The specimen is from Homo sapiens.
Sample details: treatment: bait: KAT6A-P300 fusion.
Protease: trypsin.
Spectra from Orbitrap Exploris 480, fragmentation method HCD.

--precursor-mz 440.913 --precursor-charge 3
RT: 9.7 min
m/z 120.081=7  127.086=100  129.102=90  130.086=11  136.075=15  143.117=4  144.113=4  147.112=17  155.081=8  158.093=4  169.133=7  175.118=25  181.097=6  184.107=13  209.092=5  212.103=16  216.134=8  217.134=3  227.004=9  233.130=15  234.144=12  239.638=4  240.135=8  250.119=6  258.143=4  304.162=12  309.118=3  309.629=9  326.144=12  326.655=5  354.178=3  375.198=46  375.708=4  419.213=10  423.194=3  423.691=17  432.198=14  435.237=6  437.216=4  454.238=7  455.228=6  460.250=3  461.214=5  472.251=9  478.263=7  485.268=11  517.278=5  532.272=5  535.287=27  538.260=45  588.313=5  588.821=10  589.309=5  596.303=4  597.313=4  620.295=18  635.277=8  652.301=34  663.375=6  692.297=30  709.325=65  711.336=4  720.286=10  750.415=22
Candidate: KQNTVSKGPFSK (very strong)
PTMs: none
Chemical formula: C58H97N17O18
Calculated mass: 1319.7197 Da
Share of listed intensity explained: 30%
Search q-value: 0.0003
Protein: Histone acetyltransferase KAT6A (KAT6A, Q92794)
Measured neutral mass: 1319.717 Da
Assigned peaks:
129.102 → y1-H2O
535.287 → y5
750.415 → y7
147.112 → y1
234.144 → y2
130.086 → y1-NH3
472.251 → b4
240.135 → b2-NH3
216.134 → y2-H2O
478.263 → y4
454.238 → b4-H2O
120.081 → b2-H2O 2+
455.228 → b4-NH3
435.237 → parent-NH3 3+
663.375 → y6
588.313 → y11-NH3 2+
517.278 → y5-H2O
375.708 → y7 2+
239.638 → y4 2+
354.178 → b3-NH3
460.250 → y4-H2O